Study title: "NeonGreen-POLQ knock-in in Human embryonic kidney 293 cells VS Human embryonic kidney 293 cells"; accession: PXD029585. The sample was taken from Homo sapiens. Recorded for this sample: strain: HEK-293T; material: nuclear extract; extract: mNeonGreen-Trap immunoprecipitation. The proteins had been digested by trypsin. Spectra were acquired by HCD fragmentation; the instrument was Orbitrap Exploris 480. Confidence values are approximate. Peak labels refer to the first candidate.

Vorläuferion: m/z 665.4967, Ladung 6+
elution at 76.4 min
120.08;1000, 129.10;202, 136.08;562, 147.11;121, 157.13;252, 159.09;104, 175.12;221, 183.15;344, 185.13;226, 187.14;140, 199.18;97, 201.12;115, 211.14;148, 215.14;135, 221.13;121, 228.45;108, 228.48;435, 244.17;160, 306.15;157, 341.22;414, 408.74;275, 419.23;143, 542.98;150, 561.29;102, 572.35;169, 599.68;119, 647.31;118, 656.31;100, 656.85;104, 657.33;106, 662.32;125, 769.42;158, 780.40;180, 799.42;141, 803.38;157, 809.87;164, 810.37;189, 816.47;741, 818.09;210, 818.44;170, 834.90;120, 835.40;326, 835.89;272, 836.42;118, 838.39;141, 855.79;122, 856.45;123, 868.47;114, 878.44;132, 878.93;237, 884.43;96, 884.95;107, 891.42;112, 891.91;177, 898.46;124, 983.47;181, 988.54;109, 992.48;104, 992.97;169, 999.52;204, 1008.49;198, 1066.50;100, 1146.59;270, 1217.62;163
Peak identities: 175.12 (y1), 803.38 (y7), 878.44 (y15++), 809.87 (b13++), 884.43 (y8-H2O), 120.08 (Imm-F), 136.08 (Imm-Y)
Top hit: VDFADTEHRYQQQYLQPLPLTHYELVTDAFGHR
Confidence: 60%